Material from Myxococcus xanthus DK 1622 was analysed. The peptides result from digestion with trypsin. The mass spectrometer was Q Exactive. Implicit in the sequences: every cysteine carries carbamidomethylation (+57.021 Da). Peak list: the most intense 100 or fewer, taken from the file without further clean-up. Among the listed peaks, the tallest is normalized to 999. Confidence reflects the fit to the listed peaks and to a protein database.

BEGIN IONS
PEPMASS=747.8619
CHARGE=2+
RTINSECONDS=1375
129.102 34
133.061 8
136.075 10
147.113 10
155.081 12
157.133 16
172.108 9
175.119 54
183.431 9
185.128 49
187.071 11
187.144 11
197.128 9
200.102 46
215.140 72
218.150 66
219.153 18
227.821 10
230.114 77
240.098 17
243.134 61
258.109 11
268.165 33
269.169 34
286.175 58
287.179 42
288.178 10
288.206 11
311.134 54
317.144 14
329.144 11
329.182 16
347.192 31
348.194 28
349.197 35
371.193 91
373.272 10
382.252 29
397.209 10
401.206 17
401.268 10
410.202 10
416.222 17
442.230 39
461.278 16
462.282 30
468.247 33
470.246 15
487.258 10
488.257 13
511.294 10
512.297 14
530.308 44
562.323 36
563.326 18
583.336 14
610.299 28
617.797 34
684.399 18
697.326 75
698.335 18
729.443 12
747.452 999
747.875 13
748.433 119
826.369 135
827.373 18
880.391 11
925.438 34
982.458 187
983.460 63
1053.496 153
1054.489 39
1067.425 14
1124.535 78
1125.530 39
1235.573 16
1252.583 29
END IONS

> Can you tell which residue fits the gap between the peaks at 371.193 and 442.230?
Gap 71.037: alanine (A), residue mass 71.037.

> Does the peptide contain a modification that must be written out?
No reportable modification.

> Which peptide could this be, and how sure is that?
LEQAAGVESGNTYR, 0.99

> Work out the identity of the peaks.
y1 175.119; y5 610.299; y6 697.326; y7 826.369; y8 925.438; y9 982.458; y10 1053.496; y11 1124.535; y12 1252.583; b2 243.134; b3 371.193; b4 442.230; y12-NH3 1235.573; y12-H2O++ 617.797; a2 215.140; int(QA-CO) 172.108; int(QA) 200.102; int(EQ-CO) 230.114; int(EQ-H2O) 240.098; int(EQ) 258.109; int(EQA-H2O) 311.134; int(EQA) 329.144; immonium Y 136.075; y6 iso1 698.335; y7 iso1 827.373; y9 iso1 983.460; y11 iso1 1125.530

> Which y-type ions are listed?
y1, y5, y6, y7, y8, y9, y10, y11 and y12.

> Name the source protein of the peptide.
Tetratricopeptide repeat protein (MXAN_6419, Q1CYI0), residues 2838 to 2851.

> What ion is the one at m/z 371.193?
The peak at m/z 371.193 belongs to b3, i.e. the first 3 residues (LEQ), charge 1+.

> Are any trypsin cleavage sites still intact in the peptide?
None.